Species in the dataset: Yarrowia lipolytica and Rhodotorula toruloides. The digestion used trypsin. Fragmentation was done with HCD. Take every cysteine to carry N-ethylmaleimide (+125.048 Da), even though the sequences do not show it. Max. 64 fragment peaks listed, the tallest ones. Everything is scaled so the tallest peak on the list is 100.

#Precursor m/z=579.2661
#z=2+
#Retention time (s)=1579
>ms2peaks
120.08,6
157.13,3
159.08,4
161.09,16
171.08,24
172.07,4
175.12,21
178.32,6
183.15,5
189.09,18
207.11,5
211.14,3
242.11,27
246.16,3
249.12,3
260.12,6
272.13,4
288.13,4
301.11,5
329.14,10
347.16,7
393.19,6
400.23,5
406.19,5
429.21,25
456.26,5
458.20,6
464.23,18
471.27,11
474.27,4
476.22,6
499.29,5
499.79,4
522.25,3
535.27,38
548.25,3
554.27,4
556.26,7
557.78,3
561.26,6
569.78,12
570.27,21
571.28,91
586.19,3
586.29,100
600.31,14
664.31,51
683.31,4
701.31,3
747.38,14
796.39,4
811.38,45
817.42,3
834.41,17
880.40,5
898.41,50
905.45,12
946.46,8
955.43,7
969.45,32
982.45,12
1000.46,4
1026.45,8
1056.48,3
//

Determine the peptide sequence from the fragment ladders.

A neutral mass of 1156.518 Da follows from the precursor at m/z 579.2661 with charge 2+.

Take water plus a proton (19.018) as the start and read the y series from the C-terminus:
y1 175.12: +156.10 = R
y2 246.16: +71.04 = A
y3 393.19: +147.03 = M(+15.99)
y4 464.23: +71.04 = A
y5 535.27: +71.04 = A
y6 664.31: +129.04 = E
y7 811.38: +147.07 = F
y8 898.41: +87.03 = S
y9 969.45: +71.04 = A
y10 1056.48: +87.03 = S
Remainder from the last y ion to MH+: 101.04 = T

With a proton (1.007) as the starting point, the b ladder from the N-terminus reads:
b2 189.09: +188.08 = possibly S + T (order not shown)
b3 260.12: +71.03 = A
b4 347.16: +87.04 = S

The sequence assigned to this spectrum is TSASFEAAM[Oxidation]AR, and its computed mass is 1156.518 Da.

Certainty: 99%
Assigned peaks:
immonium F: 120.08
internal SA: 159.08
a2: 161.09
b2-18: 171.08
y1: 175.12
b2: 189.09
b3-18: 242.11
y2: 246.16
b3: 260.12
b4-18: 329.14
b4: 347.16
y3: 393.19
y4-64: 400.23
y7^2+: 406.19
y4: 464.23
y5-64: 471.27
b5-18: 476.22
y5: 535.27
y6-64: 600.31
y6: 664.31
y7-64: 747.38
y7: 811.38
y8-64: 834.41
y8-18: 880.40
y8: 898.41
y9-64: 905.45
y9: 969.45
y10: 1056.48